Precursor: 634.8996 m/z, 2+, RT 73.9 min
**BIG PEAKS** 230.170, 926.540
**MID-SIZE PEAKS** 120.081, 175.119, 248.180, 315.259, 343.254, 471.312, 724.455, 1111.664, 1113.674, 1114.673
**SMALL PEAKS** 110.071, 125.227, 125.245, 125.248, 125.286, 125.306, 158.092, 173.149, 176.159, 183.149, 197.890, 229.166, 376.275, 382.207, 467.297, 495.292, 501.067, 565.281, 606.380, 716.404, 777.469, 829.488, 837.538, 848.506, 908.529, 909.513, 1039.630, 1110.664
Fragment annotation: 175.119 [y1 +R], 716.404 [y7], 829.488 [y8 +L], 926.540 [y9 +P], 343.254 [b1 +[TMT6plex]-I], 724.455 [b5], 837.538 [b6 +L], 158.092 [y1-NH3], 908.529 [y9-H2O], 909.513 [y9-NH3], 315.259 [a1], 382.207 [internal PLGN], 495.292 [internal PLGNL], 230.170 [tag ion]
Potential peptides: {"[TMT6plex]-IPLGNLLGSR": "99%"}
Modified residues: a TMT 6/10/11-plex tag on the N-terminus
Mass error: +2.5 ppm
Share of listed intensity explained: 66%
From protein: short-chain acyl-CoA dehydrogenase (acads, A0A8C5CIY4)
Protein positions: 248-257

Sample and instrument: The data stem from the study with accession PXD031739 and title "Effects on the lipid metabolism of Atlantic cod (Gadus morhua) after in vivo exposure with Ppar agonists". Source species: Gadus morhua. The protein sample was treated with trypsin for digestion. For these measurements the instrument was Q Exactive and fragmentation was done by HCD.